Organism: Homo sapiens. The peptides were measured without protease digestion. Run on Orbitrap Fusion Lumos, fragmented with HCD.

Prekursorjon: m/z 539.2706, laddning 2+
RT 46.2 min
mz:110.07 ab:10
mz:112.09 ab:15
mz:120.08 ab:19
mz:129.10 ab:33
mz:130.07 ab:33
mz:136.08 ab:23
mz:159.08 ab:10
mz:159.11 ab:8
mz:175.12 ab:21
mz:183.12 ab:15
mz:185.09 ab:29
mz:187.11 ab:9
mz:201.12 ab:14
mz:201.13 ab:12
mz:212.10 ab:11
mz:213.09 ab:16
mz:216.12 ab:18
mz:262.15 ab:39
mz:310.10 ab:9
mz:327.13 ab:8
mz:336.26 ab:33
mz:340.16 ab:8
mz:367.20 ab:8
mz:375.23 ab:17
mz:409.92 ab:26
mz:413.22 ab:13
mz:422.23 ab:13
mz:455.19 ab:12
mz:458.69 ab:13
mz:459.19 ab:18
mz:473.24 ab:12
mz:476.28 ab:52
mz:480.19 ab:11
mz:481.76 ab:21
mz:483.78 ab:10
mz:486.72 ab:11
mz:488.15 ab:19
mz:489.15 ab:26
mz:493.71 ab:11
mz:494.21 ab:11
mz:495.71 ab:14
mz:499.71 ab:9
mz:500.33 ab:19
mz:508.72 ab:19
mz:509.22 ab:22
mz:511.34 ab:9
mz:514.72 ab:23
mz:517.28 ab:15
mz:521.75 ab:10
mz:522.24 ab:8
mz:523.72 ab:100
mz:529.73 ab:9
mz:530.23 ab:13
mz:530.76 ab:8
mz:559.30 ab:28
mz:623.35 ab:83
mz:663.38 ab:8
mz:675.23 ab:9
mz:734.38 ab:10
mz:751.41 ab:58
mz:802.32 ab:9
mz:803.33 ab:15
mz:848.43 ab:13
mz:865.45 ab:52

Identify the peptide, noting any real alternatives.
DPNQFTISR
Conf.: 99%

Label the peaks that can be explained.
* 112.09 = imm(R-NH3)
* 120.08 = imm(F)
* 175.12 = y1
* 185.09 = a2
* 213.09 = b2
* 262.15 = y2
* 310.10 = b3-NH3
* 327.13 = b3
* 340.16 = PNQ internal
* 375.23 = y3
* 455.19 = b4
* 473.24 = y8-NH3 2+
* 476.28 = y4
* 481.76 = y8 2+
* 530.76 = precursor-NH3 2+
* 623.35 = y5
* 734.38 = y6-NH3
* 751.41 = y6
* 848.43 = y7-NH3
* 865.45 = y7

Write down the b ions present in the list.
b2, b3 and b4.

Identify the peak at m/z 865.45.
For m/z 865.45, the assignment is y7: the last 7 residues (NQFTISR), charge 1+.

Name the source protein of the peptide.
Homeobox protein TGIF1 (TGIF1, Q15583), residues 233 to 241; it is shared, with other genes numbering 1.

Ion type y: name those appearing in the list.
y1, y2, y3, y4, y5, y6, y7 and y8.